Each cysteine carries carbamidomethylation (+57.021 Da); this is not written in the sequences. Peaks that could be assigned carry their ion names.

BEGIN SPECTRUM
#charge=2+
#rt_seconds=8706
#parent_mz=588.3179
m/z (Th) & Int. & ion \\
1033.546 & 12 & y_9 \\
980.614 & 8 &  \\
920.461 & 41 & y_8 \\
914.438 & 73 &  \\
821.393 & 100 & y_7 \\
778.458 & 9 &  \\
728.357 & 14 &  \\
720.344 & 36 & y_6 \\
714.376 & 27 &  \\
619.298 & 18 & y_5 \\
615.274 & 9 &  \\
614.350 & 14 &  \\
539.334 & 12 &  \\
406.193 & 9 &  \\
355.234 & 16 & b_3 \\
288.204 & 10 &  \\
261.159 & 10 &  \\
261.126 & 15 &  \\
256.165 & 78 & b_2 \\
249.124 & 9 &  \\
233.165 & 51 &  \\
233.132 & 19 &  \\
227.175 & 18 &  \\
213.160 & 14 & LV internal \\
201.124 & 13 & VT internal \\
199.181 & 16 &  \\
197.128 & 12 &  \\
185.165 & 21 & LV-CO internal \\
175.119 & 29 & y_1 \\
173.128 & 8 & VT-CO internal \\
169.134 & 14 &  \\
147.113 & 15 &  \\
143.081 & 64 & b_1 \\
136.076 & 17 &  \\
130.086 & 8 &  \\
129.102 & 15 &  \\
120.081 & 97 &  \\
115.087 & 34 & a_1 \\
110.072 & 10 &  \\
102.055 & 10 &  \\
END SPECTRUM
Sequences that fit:
1) [Carbamyl]-VLVTTNVCAR	0.99
Molecular formula: C48H86N16O16S; Share of listed intensity explained: 48%; Bonds covered: 6 of 9; Residues the ladder does not order: N6-A9

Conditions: Origin (species): Homo sapiens. Conditions of this sample: material: cell line; strain: SNU119. For digestion, trypsin was used. Fragmentation was done with HCD.